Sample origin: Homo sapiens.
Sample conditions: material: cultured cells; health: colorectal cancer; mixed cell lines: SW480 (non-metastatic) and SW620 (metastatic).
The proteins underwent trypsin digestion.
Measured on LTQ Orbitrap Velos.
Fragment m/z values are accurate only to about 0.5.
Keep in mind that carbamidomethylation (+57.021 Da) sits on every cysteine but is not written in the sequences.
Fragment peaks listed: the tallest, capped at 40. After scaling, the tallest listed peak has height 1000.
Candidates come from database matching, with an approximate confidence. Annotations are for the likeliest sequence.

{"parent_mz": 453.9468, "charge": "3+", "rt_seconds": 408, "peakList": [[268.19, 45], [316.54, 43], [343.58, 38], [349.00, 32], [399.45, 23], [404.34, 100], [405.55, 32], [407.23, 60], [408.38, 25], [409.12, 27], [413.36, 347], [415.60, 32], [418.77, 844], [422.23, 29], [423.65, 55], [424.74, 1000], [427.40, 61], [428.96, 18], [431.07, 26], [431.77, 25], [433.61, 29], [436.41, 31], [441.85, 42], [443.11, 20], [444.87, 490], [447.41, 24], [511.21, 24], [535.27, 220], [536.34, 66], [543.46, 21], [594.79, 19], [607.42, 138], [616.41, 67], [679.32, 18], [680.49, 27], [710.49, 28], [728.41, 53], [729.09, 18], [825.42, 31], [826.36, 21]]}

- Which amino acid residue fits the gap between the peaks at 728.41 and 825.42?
  The spacing of 97.01 matches proline (P), whose residue mass is 97.05.

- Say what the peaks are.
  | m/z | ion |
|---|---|
| 728.41 | y(6) |
| 825.42 | y(7) +P |
| 413.36 | y(7)++ |
| 407.23 | b(3) +RLH |
| 535.27 | b(4) +K |
| 268.19 | b(4)++ |
| 607.42 | b(10)++ |
| 404.34 | y(3) or y(7)-H2O++ |
| 536.34 | b(4) isotope |
| 826.36 | y(7) isotope |

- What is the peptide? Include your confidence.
  RLHKPPKVQEK - almost certain, 99%

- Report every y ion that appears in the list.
  y6 and y7.

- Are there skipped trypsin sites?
  Yes: after R1 and K7 (2 in all).

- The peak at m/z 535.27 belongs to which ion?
  The peak at m/z 535.27 belongs to b(4), i.e. the first 4 residues (RLHK), charge 1+.

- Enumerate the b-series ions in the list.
  b3, b4 and b10.